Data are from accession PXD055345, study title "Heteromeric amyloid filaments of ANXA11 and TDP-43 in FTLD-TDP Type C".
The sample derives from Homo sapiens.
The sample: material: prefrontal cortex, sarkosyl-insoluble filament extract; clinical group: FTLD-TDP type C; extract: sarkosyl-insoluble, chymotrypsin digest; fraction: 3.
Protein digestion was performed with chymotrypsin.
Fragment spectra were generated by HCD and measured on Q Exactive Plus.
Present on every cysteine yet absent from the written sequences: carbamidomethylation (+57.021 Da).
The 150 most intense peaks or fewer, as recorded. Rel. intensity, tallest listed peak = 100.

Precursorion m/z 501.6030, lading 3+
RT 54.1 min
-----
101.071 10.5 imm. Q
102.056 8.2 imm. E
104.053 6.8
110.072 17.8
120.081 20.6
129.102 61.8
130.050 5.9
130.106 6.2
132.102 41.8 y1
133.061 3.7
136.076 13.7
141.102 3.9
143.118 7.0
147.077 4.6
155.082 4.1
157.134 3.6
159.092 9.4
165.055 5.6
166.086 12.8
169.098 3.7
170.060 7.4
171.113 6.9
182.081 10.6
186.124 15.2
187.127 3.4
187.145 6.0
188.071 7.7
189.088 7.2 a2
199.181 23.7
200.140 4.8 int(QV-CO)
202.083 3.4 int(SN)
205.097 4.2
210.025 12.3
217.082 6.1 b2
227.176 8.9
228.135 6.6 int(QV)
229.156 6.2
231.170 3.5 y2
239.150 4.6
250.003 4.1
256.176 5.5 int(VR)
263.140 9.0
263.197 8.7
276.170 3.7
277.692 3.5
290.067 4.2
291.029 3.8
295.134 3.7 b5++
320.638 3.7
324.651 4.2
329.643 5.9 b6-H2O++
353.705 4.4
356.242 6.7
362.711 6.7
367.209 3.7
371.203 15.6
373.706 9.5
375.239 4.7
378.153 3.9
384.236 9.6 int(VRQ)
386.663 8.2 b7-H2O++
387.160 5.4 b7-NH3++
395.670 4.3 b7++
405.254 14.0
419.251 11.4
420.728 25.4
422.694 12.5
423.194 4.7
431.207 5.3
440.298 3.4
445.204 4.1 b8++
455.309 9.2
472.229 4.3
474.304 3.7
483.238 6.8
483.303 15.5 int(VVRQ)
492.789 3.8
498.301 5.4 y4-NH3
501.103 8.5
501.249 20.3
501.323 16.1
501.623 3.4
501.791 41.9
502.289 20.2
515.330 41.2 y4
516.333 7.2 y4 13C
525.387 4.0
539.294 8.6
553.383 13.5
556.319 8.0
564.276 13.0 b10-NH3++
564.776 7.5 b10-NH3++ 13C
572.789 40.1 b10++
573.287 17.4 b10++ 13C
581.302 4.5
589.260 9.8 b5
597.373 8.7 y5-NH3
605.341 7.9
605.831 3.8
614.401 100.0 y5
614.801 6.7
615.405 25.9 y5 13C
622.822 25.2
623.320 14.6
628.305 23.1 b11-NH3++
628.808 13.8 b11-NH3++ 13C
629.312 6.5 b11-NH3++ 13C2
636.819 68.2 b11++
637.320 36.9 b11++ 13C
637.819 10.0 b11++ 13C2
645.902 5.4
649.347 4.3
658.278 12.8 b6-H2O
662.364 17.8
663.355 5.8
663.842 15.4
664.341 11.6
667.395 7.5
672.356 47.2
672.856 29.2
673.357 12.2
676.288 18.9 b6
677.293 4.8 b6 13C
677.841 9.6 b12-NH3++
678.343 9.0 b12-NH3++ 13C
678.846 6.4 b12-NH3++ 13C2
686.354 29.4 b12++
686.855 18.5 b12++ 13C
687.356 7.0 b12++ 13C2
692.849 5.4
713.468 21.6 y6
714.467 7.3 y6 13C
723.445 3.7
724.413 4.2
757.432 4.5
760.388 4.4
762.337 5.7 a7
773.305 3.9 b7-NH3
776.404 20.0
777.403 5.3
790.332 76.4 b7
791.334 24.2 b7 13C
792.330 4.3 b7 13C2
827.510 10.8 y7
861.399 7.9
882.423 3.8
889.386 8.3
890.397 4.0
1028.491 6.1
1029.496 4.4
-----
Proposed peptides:
* SERDTSNVVRQVL: secure
Mods: none
Chemical formula: C61H107N21O23
Calculated monoisotopic mass: 1501.7849 Da
Precursor error: +1.5 ppm
Explained intensity: 47%
Backbone bonds with an ion: 9 of 12
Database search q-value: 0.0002
Organism: Homo sapiens
Measured neutral mass: 1501.787 Da
Order not shown by the fragments: S1-E2, R3-T5